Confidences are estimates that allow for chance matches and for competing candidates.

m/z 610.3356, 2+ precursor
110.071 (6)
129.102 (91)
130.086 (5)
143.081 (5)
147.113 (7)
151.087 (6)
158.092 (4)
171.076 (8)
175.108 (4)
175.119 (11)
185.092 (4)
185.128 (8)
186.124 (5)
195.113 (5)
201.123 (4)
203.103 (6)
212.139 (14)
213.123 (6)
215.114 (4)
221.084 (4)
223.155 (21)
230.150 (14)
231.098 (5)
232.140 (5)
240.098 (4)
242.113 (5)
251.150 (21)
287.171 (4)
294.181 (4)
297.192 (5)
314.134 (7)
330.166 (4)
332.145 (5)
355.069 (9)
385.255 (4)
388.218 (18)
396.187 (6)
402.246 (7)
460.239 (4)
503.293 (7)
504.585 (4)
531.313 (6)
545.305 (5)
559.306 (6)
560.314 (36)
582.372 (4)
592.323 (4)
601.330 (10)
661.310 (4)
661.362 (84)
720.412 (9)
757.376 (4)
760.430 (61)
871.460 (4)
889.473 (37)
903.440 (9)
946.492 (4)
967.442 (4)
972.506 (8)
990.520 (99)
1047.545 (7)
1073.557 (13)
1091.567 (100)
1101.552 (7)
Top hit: KTTEVTGTGLGR [confident]
PTMs: none; Formula: C50H90N16O19; Calculated mass: 1218.6568 Da; Matched intensity: 65%; Protein match: Protein ELYS (AHCTF1, Q8WYP5); Organism: Homo sapiens
Annotation:
110.071 (6) "unknown"
129.102 (91) "unknown"
130.086 (5) "unknown"
143.081 (5) "unknown"
147.113 (7) "unknown"
151.087 (6) "unknown"
158.092 (4) "y1-NH3"
171.076 (8) "unknown"
175.108 (4) "int(TT-CO)"
175.119 (11) "y1"
185.092 (4) "int(TT-H2O)"
185.128 (8) "unknown"
186.124 (5) "unknown"
195.113 (5) "unknown"
201.123 (4) "int(VT)"
203.103 (6) "int(TT)"
212.139 (14) "b2-H2O"
213.123 (6) "b2-NH3"
215.114 (4) "y2-NH3"
221.084 (4) "unknown"
223.155 (21) "unknown"
230.150 (14) "b2"
231.098 (5) "int(TE)"
232.140 (5) "y2"
240.098 (4) "unknown"
242.113 (5) "unknown"
251.150 (21) "unknown"
287.171 (4) "unknown"
294.181 (4) "unknown"
297.192 (5) "unknown"
314.134 (7) "int(TTE-H2O)"
330.166 (4) "int(TEV)"
332.145 (5) "int(TTE)"
355.069 (9) "unknown"
385.255 (4) "unknown"
388.218 (18) "unknown"
396.187 (6) "unknown"
402.246 (7) "y4"
460.239 (4) "b4"
503.293 (7) "y5"
504.585 (4) "unknown"
531.313 (6) "a5"
545.305 (5) "unknown"
559.306 (6) "b5"
560.314 (36) "y6"
582.372 (4) "unknown"
592.323 (4) "unknown"
601.330 (10) "precursor-H2O^2"
661.310 (4) "unknown"
661.362 (84) "y7"
720.412 (9) "unknown"
757.376 (4) "unknown"
760.430 (61) "y8"
871.460 (4) "y9-H2O"
889.473 (37) "y9"
903.440 (9) "unknown"
946.492 (4) "unknown"
967.442 (4) "unknown"
972.506 (8) "y10-H2O"
990.520 (99) "y10"
1047.545 (7) "unknown"
1073.557 (13) "y11-H2O"
1091.567 (100) "y11"
1101.552 (7) "unknown"

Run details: The sample material stems from Homo sapiens. Sample details: clinical group: histologically normal; time: adult; material: pancreas; extract: basic reversed-phase peptide fractionation; method: basic reversed-phase fractionation, LTQ Orbitrap Elite; fraction: 20. Digestion: trypsin. The fragmentation method was HCD.